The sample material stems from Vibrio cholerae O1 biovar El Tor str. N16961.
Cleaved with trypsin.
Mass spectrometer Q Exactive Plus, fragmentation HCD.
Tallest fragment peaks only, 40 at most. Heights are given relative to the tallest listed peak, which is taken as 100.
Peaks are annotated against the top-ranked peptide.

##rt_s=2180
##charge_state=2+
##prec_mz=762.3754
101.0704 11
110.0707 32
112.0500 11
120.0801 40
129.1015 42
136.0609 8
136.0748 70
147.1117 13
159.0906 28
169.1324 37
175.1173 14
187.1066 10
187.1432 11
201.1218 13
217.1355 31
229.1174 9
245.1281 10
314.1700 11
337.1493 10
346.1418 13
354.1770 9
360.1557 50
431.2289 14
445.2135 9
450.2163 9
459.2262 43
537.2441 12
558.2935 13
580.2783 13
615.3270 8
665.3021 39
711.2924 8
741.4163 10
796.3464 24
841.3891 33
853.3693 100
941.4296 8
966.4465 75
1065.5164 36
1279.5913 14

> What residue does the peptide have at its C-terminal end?
K, lysine.

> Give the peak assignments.
y1-H2O: 129.1015
y1: 147.1117
a2: 217.1355
b2: 245.1281
internal DVV: 314.1700
internal MDV: 346.1418
b3: 360.1557
a4: 431.2289
y4: 450.2163
b4: 459.2262
y5: 537.2441
b5: 558.2935
y7: 665.3021
y8: 796.3464
y9: 853.3693
y10: 966.4465
y11: 1065.5164
y13: 1279.5913

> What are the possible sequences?
LMDVVIGMGASTDSK, 99%